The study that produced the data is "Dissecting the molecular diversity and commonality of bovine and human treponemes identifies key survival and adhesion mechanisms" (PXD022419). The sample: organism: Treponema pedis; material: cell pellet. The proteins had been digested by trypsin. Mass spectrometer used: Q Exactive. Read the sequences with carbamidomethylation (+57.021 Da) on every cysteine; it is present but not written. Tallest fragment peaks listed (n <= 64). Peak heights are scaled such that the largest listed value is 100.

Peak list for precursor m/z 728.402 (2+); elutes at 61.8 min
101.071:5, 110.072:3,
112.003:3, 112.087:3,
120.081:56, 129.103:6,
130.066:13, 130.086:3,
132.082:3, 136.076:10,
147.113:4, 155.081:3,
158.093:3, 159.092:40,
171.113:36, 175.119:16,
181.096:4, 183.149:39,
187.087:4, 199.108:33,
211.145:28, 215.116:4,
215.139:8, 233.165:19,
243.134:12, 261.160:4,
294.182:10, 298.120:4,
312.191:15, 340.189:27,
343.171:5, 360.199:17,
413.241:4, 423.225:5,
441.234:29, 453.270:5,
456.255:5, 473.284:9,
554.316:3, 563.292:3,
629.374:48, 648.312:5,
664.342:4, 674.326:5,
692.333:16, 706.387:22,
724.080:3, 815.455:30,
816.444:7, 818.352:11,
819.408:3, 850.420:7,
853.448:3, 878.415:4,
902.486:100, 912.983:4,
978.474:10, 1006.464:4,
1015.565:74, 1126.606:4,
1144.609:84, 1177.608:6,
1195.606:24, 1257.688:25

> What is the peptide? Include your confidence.
TPIELSWGVLGAGR, probability 99%

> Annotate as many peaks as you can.
* 112.09 = Imm-R-NH3
* 158.09 = y1-NH3
* 159.09 = Imm-W
* 171.11 = a2
* 175.12 = y1
* 181.10 = b2-H2O
* 183.15 = internal-PI-CO
* 199.11 = b2
* 211.15 = internal-PI
* 215.12 = y2-NH3
* 215.14 = internal-IE-CO
* 243.13 = internal-IE
* 294.18 = b3-H2O
* 312.19 = b3
* 340.19 = internal-PIE
* 343.17 = y4-NH3
* 360.20 = y4
* 413.24 = a4
* 423.23 = b4-H2O
* 441.23 = b4
* 453.27 = internal-PIEL
* 456.26 = y5-NH3
* 473.28 = y5
* 554.32 = b5
* 629.37 = y7
* 815.46 = y8
* 902.49 = y9
* 1015.57 = y10
* 1126.61 = y11-H2O
* 1144.61 = y11
* 1257.69 = y12

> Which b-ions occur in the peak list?
b2, b3, b4 and b5.

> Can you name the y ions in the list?
y1, y4, y5, y7, y8, y9, y10, y11 and y12.

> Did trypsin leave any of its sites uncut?
There are none.

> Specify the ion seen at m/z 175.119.
m/z 175.119 is y1: the last residue (R), charge 1+.